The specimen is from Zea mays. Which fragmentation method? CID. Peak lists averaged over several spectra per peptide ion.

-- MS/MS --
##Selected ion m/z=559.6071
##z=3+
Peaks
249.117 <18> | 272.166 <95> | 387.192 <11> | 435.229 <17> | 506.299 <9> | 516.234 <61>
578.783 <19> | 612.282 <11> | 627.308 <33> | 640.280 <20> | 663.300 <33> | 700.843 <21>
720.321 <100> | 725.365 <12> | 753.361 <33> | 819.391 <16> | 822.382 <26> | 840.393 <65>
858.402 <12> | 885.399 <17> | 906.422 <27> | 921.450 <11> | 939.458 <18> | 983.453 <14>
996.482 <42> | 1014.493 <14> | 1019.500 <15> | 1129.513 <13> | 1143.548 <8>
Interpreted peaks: y2 272.166, y3 387.192, y4 516.234, y5 663.300, y6 720.321, y7 819.391, y8 906.422, y9 1019.500, y10²⁺ 578.783, y11²⁺ 627.308, y12²⁺ 700.843, b7 858.402, b9 1014.493, b5-H2O 640.280, b6-H2O 753.361, b7-H2O 840.393, b8-H2O 939.458, b9-H2O 996.482, b10-H2O 1143.548, a2 249.117, int(PHLS) 435.229
Best match: EFFPHLSVGFEDPR
Probability correct: 0.99
Mods: none | Share of listed intensity explained: 86% | Cleavages seen: 11 of 13